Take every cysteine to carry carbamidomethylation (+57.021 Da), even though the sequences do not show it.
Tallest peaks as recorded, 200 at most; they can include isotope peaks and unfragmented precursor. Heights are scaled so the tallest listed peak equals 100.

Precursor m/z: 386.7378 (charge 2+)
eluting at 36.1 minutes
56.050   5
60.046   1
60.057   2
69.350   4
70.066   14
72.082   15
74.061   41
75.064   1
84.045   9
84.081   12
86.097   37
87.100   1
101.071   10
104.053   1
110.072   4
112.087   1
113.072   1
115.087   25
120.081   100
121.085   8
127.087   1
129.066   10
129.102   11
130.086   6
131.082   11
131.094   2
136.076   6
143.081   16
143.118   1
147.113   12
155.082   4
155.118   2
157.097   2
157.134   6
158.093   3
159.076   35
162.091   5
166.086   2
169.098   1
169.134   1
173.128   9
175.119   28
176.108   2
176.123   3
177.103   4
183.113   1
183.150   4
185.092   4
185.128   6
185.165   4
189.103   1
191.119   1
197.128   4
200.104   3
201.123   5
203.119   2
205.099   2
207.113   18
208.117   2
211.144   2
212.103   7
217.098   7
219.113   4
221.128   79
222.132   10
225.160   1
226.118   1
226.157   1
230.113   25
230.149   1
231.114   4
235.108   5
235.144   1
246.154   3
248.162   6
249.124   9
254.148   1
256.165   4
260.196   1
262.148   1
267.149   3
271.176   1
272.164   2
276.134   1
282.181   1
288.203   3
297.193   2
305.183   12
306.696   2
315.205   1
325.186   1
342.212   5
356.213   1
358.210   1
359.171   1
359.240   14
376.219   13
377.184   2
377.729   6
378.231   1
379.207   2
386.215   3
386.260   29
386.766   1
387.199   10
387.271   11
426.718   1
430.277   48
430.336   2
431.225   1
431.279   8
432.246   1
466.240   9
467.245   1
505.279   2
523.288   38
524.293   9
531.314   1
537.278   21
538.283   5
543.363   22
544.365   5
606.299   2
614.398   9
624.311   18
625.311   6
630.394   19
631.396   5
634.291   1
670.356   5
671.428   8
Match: TGALALAR
Chance of being right: 0.99
Alternatives: n/a
Molecular formula: C33H61N11O10
Monoisotopic mass: 771.4603 Da
Error: +1.0 ppm
Protein: Enoyl-CoA hydratase domain-containing protein 3, mitochondrial (EHO51_09935, A0A3G8M616)
Observed mass: 771.461 Da
Order not shown by the fragments: T1-G2
Assigned peaks: 175.119 is y1 | 246.154 is y2 | 359.240 is y3 | 430.277 is y4 | 543.363 is y5 | 614.398 is y6 | 159.076 is b2 | 230.113 is b3 | 158.093 is y1-NH3 | 342.212 is y3-NH3 | 212.103 is b3-H2O | 325.186 is b4-H2O | 74.061 is a1 | 131.082 is a2 | 377.729 is precursor-H2O²⁺ | 256.165 is int(ALA) | 86.097 is Imm-L/I | 112.087 is Imm-R-NH3 | 75.064 is a1 iso1 | 87.100 is Imm-L/I iso1 | 176.123 is y1 iso1 | 231.114 is b3 iso1 | 378.231 is precursor-H2O²⁺ iso1 | 431.279 is y4 iso1 | 544.365 is y5 iso1

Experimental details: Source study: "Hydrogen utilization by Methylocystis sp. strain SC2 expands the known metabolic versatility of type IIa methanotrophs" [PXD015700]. The analysed material came from Methylocystis hydrogenophila. Recorded for this sample: strain: SC2; material: cells. The digestion used trypsin. Spectra were acquired on Q Exactive.